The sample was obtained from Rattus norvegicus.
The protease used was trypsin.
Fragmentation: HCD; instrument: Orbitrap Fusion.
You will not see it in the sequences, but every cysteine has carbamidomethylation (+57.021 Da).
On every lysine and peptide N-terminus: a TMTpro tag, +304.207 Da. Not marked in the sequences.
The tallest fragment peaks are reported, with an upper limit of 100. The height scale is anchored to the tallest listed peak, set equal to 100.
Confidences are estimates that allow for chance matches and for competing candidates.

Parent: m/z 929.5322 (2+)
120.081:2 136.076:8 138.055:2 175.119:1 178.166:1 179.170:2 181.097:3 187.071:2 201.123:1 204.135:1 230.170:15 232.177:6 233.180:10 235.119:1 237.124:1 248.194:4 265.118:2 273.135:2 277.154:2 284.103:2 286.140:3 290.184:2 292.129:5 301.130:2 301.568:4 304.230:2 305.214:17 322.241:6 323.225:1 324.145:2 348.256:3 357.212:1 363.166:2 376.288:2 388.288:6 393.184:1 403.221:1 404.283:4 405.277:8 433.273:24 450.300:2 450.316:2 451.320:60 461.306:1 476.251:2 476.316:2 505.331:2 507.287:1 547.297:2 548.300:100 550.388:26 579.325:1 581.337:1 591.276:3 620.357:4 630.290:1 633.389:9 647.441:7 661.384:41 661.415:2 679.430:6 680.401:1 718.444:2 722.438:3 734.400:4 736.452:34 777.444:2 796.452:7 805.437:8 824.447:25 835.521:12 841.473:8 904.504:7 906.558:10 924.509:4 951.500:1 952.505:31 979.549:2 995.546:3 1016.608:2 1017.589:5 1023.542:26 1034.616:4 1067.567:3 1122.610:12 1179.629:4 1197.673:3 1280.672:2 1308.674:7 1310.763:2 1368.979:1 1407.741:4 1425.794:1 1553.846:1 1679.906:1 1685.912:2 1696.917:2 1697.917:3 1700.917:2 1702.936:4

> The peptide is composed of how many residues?
11 residues long.

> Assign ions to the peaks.
| m/z | ion |
|---|---|
| 451.320 | y1 |
| 550.388 | y2 |
| 679.430 | y3 |
| 736.452 | y4 |
| 835.521 | y5 |
| 906.558 | y6 |
| 1034.616 | y7 |
| 1197.673 | y8 |
| 1310.763 | y9 |
| 1425.794 | y10 |
| 433.273 | b1 |
| 548.300 | b2 |
| 661.384 | b3 |
| 824.447 | b4 |
| 952.505 | b5 |
| 1023.542 | b6 |
| 1122.610 | b7 |
| 1179.629 | b8 |
| 1308.674 | b9 |
| 1407.741 | b10 |
| 661.415 | y3-H2O |
| 718.444 | y4-H2O |
| 1016.608 | y7-H2O |
| 1017.589 | y7-NH3 |
| 405.277 | a1 |
| 633.389 | a3 |
| 796.452 | a4 |
| 924.509 | a5 |
| 995.546 | a6 |
| 1280.672 | a9 |
| 187.071 | GE internal |
| 277.154 | IY internal |
| 286.140 | VGE internal |
| 292.129 | YQ internal |
| 363.166 | YQA internal |
| 476.251 | IYQA internal |
| 136.076 | imm. Y |
| 305.214 | cleaved tag |

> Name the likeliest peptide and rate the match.
QDIYQAVGEVK
Match confidence: secure

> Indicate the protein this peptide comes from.
Potassium voltage-gated channel subfamily B member 2 (Kcnb2, Q63099), residues 861 to 871.

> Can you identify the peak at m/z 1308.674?
The ion observed at m/z 1308.674 is b9. It represents the first 9 residues (QDIYQAVGE), charge 1+.

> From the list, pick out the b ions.
b1, b2, b3, b4, b5, b6, b7, b8, b9 and b10.